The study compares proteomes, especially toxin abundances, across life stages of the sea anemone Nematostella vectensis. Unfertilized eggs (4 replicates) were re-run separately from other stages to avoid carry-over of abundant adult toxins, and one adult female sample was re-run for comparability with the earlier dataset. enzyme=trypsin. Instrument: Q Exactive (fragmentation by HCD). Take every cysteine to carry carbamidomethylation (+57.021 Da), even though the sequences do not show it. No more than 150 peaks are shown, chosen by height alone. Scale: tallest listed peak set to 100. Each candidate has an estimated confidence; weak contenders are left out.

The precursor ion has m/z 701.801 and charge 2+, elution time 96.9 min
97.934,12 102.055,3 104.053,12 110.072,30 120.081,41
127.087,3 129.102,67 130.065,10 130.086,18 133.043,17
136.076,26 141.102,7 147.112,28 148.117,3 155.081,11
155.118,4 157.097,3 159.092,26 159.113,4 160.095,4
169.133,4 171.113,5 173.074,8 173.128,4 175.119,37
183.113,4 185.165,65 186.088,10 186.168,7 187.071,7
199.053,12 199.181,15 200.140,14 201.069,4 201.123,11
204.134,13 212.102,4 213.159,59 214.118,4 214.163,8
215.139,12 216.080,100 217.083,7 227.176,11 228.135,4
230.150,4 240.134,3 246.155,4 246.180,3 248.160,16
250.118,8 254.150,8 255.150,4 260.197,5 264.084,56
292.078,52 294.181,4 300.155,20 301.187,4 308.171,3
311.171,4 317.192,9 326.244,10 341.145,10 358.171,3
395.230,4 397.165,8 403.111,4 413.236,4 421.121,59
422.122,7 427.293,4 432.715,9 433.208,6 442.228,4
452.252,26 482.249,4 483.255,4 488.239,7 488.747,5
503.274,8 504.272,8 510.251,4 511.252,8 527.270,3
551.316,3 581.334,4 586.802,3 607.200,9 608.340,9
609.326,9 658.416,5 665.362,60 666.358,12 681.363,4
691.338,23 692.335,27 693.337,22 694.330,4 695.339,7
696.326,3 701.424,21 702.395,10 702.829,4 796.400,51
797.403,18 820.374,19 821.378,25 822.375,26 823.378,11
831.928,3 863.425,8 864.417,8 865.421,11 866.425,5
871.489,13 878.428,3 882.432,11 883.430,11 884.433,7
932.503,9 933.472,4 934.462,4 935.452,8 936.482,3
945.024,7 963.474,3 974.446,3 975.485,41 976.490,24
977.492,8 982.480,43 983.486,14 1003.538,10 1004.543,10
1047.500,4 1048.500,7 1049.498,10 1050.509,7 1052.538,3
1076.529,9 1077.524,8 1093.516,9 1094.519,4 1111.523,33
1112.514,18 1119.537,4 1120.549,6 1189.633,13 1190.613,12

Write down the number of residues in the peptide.
The peptide has 12 residues.

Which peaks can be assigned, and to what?
imm E = 102.055 | imm M = 104.053 | imm F = 120.081 | y1-H2O = 129.102 | y1-NH3 = 130.086 | a1 = 133.043 | y1 = 147.112 | y1 M+1 = 148.117 | imm W = 159.092 | imm W M+1 = 160.095 | internal GGV = 214.118 | y2-H2O = 230.150 | y2 = 248.160 | a2 = 264.084 | b2 = 292.078 | y3 = 395.230 | b3-H2O = 403.111 | b3 = 421.121 | b3 M+1 = 422.122 | y4 = 452.252 | y5 = 551.316 | b4 = 607.200 | y6 = 608.340 | y7 = 665.362 | y8 = 796.400 | y8 M+1 = 797.403 | y9 = 982.480 | y9 M+1 = 983.486 | y10-H2O = 1093.516 | y10-H2O M+1 = 1094.519 | y10 = 1111.523

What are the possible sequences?
CMEWMGGVGFTK
P(correct): 99%

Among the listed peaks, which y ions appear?
y1, y2, y3, y4, y5, y6, y7, y8, y9 and y10.

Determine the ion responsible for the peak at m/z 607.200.
Assignment for m/z 607.200: b4, i.e. the first 4 residues (CMEW), charge 1+.